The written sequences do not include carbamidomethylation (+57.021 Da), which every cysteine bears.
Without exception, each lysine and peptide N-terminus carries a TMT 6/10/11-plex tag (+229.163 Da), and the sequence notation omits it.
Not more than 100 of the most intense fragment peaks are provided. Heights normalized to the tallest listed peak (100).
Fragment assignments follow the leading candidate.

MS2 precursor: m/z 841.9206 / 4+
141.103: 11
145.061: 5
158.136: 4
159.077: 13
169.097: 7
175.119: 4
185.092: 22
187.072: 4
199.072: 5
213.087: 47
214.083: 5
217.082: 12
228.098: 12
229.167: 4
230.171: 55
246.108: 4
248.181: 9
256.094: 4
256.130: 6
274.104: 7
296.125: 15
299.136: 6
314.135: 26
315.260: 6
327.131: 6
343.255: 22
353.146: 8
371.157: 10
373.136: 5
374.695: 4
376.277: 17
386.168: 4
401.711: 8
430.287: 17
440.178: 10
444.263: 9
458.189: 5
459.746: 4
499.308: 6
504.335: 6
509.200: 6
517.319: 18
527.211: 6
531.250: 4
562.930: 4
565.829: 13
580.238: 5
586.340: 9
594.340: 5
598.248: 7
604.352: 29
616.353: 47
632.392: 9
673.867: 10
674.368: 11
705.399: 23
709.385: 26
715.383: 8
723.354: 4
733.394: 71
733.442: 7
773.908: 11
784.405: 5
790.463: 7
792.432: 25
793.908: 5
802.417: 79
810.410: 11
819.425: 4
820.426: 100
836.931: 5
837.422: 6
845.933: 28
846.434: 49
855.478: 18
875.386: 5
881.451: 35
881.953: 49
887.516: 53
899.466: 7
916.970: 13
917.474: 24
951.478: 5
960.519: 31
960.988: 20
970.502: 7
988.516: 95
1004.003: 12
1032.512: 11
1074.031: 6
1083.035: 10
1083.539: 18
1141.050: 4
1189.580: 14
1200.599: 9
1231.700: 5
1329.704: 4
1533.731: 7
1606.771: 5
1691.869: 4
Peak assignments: 376.277 [y1], 504.335 [y2], 632.392 [y3], 733.442 [y4], 790.463 [y5], 887.516 [y6], 444.263 [y6++], 565.829 [y8++], 1231.700 [y9], 616.353 [y9++], 673.867 [y10++], 709.385 [y11++], 773.908 [y12++], 802.417 [y13++], 845.933 [y14++], 881.451 [y15++], 916.970 [y16++], 1004.003 [y18++], 1032.512 [y19++], 1083.035 [y20++], 343.255 [b1], 430.287 [b2], 517.319 [b3], 604.352 [b4], 733.394 [b5], 820.426 [b6], 917.474 [b7], 988.516 [b8], 1200.599 [b10], 1329.704 [y10-NH3], 793.908 [y13-NH3++], 836.931 [y14-H2O++], 951.478 [y17-H2O++], 1074.031 [y20-H2O++], 499.308 [b3-H2O], 586.340 [b4-H2O], 715.383 [b5-H2O], 899.466 [b7-H2O], 970.502 [b8-H2O], 315.260 [a1], 705.399 [a5], 792.432 [a6], 960.519 [a8], 837.422 [prec-H2O++++], 141.103 [int(PA-CO)], 145.061 [int(GS)], 159.077 [int(TG)], 169.097 [int(PA)], 185.092 [int(SP)], 187.072 [int(GE)], 199.072 [int(SE-H2O)], 213.087 [int(PD)], 217.082 [int(SE)], 228.098 [int(TGS-H2O)], 246.108 [int(TGS)], 256.094 [int(DTG-H2O)], 256.130 [int(SPA)], 274.104 [int(DTG)], 296.125 [int(ESP-H2O)], 314.135 [int(ESP)], 371.157 [int(PDTG)], 373.136 [int(GEAD)], 458.189 [int(PDTGS)], 230.171 [whole tag], 674.368 [y10++ isotope], 846.434 [y14++ isotope], 881.953 [y15++ isotope], 1083.539 [y20++ isotope]
Ranking:
1. LSSSESPAPDTGSSAASGEADTSRPGTQQK	near certain
Modified residues: only the fixed ones
Formula: C131[13C]8H228N38[15N]2O56
Precursor mass error: +3.0 ppm
Matched intensity: 86%
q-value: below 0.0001
From protein: Kinesin-like protein KIF21A (Kif21a, Q9QXL2)
Protein positions: 854-883
Protein's organism: Mus musculus
Order taken from the database: P9-D10, S23-R24

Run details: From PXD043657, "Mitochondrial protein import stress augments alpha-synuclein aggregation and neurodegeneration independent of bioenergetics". The origin of the sample is Mus musculus. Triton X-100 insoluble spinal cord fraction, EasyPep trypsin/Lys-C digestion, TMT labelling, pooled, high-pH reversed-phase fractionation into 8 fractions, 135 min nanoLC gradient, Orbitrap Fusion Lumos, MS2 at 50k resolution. Peptides were produced with trypsin as the protease. The mass spectrometer used for acquisition was Orbitrap Fusion Lumos.